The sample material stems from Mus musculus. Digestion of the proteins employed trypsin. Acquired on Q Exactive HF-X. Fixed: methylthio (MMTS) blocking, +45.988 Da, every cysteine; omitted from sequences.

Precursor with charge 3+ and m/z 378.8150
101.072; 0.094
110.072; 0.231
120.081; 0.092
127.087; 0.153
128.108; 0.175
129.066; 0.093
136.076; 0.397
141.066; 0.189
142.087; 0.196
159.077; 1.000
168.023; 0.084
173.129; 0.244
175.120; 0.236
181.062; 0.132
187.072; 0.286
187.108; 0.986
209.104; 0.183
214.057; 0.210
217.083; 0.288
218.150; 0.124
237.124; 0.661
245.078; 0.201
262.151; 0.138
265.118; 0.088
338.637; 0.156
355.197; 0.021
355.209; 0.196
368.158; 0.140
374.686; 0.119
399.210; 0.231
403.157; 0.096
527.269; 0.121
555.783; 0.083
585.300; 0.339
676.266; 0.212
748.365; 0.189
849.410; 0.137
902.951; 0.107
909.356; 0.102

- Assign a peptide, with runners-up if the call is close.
  DVDECQHSR, probability 0.99

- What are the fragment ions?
  - imm Q, 101.072
- imm H, 110.072
- y1, 175.120
- a2, 187.108
- y2, 262.151
- y5 2+, 338.637
- y3, 399.210
- y6 2+, 403.157
- y4, 527.269
- y5, 676.266

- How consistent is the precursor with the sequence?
  The computed m/z is 378.8149; the error is therefore +0.2 ppm.

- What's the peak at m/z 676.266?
  At m/z 676.266 the ion is y5, which denotes the last 5 residues (CQHSR), charge 1+.

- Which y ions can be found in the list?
  y1, y2, y3, y4, y5 and y6.